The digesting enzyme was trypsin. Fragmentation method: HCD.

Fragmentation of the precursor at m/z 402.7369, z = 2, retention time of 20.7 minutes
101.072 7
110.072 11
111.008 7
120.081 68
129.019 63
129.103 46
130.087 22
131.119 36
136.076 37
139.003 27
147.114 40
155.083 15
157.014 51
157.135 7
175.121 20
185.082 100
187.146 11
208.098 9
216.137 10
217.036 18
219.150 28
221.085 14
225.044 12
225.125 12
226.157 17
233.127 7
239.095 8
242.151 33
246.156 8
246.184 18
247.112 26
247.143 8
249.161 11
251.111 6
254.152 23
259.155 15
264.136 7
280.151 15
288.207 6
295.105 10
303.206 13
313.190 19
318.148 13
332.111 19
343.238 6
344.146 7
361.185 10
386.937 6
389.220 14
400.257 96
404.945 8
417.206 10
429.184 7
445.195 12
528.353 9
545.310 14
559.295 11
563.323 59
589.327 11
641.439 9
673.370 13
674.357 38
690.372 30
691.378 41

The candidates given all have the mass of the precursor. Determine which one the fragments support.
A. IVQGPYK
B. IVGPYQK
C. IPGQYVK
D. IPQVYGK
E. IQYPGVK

Selected: E, IQYPGVK. Matched ions (b and y): 2 for A, 2 for B, 4 for C, 2 for D and 8 for E.

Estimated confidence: 99%
Fragment ions: 147.114 y_1+; 246.184 y_2+; 303.206 y_3+; 400.257 y_4+; 563.323 y_5+; 691.378 y_6+; 242.151 b_2+; 559.295 b_5+; 129.103 y_1-H2O+; 130.087 y_1-NH3+; 674.357 y_6-NH3+; 225.125 b_2-NH3+; 254.152 internal-PGV; 318.148 internal-YPG; 101.072 Imm-Q; 136.076 Imm-Y